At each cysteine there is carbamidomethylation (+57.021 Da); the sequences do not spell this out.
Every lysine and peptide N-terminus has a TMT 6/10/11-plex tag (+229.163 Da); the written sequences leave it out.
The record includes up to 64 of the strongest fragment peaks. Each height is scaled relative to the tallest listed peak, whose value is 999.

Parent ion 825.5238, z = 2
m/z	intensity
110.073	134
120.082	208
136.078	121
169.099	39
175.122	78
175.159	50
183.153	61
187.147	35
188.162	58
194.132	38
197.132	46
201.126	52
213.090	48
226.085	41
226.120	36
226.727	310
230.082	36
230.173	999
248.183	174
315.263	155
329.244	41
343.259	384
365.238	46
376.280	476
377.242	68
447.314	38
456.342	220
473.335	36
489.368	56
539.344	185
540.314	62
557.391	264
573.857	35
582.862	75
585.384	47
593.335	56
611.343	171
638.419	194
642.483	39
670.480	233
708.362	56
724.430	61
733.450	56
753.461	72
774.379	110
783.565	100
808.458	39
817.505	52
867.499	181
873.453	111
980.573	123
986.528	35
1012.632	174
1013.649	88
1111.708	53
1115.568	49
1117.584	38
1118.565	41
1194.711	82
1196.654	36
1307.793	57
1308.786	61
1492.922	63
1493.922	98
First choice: LLTLINDVYK 0.99
Modifications: only the fixed ones
Theoretical neutral mass: 1649.0169 Da
Error: +9.8 ppm
Cleavages seen: 8 of 9
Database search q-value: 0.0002
Stretches of unproven order: N6-D7
What each peak is:
110.073	134	?
120.082	208	?
136.078	121	Imm-Y
169.099	39	?
175.122	78	?
175.159	50	?
183.153	61	?
187.147	35	?
188.162	58	?
194.132	38	?
197.132	46	?
201.126	52	?
213.090	48	?
226.085	41	?
226.120	36	?
226.727	310	?
230.082	36	int(ND)
230.173	999	whole tag
248.183	174	?
315.263	155	a1
329.244	41	?
343.259	384	b1
365.238	46	?
376.280	476	y1
377.242	68	?
447.314	38	?
456.342	220	b2
473.335	36	?
489.368	56	?
539.344	185	y2
540.314	62	?
557.391	264	b3
573.857	35	?
582.862	75	?
585.384	47	?
593.335	56	?
611.343	171	?
638.419	194	y3
642.483	39	a4
670.480	233	b4
708.362	56	?
724.430	61	?
733.450	56	?
753.461	72	?
774.379	110	?
783.565	100	b5
808.458	39	?
817.505	52	?
867.499	181	y5
873.453	111	?
980.573	123	y6
986.528	35	?
1012.632	174	b7
1013.649	88	b7 iso1
1111.708	53	b8
1115.568	49	?
1117.584	38	?
1118.565	41	?
1194.711	82	y8
1196.654	36	?
1307.793	57	y9
1308.786	61	y9 iso1
1492.922	63	?
1493.922	98	?

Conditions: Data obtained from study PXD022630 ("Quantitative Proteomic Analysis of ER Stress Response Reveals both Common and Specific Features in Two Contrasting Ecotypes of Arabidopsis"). This sample is of Arabidopsis thaliana origin. Conditions of this sample: material: whole seedlings. Cleavage enzyme: trypsin. Precursors were fragmented using HCD; instrument: Q Exactive.